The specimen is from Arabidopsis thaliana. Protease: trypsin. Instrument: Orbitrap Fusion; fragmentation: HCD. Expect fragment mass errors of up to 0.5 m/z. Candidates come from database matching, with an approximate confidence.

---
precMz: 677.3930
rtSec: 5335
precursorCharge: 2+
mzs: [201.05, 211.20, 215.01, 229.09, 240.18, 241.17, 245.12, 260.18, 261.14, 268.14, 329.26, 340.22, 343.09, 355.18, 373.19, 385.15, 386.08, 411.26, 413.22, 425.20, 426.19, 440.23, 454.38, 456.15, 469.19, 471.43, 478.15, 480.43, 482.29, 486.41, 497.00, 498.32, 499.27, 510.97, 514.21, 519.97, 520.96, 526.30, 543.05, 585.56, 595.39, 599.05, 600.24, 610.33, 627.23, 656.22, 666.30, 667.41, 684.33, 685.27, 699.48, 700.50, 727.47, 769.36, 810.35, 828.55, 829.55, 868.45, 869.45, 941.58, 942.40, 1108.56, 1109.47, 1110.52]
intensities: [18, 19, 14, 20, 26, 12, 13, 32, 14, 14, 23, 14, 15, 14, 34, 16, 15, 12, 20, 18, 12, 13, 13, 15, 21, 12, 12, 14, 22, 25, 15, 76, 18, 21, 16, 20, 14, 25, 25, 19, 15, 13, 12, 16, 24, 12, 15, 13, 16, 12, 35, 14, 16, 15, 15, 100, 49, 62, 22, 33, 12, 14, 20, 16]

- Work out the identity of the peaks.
  260.18 y2
373.19 y3
486.41 y4
585.56 y5
699.48 y6
828.55 y7
941.58 y8
471.43 y8^2+
519.97 y9^2+
413.22 b4
526.30 b5
769.36 b7
868.45 b8
385.15 a4
498.32 a5
700.50 y6 isotope
829.55 y7 isotope
869.45 b8 isotope
942.40 y8 isotope

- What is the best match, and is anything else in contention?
  (pyro)-QFGPIENVILIK, high, 99%

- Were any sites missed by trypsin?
  There are none.

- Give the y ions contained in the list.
  y2, y3, y4, y5, y6, y7, y8 and y9.

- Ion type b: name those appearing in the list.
  b4, b5, b7 and b8.